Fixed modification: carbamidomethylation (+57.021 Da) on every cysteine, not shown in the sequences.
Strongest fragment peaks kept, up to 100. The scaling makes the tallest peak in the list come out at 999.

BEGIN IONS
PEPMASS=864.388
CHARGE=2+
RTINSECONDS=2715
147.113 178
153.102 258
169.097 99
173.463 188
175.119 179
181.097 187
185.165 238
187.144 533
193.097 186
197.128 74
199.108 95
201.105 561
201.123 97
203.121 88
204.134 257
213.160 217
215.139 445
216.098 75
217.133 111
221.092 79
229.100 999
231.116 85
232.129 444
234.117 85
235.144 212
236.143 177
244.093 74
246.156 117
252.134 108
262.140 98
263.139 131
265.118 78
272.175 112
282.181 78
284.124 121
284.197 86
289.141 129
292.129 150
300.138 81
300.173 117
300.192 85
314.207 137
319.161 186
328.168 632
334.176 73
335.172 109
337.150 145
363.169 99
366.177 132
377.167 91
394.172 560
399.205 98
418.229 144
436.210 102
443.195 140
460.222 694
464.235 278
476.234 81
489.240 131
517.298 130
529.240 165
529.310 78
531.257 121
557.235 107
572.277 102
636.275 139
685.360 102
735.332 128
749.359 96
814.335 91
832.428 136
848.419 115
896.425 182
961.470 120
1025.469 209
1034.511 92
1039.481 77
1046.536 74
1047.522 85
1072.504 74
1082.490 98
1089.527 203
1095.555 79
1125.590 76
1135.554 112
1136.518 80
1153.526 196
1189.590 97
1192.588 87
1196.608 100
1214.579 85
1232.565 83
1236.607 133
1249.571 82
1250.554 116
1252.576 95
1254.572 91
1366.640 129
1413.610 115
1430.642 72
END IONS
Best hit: none found
Neutral mass: 1726.761 Da

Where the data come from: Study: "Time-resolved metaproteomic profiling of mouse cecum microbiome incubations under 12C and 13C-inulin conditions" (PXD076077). Digestion was done with trypsin. Spectra were acquired by HCD fragmentation; the instrument was Orbitrap Fusion.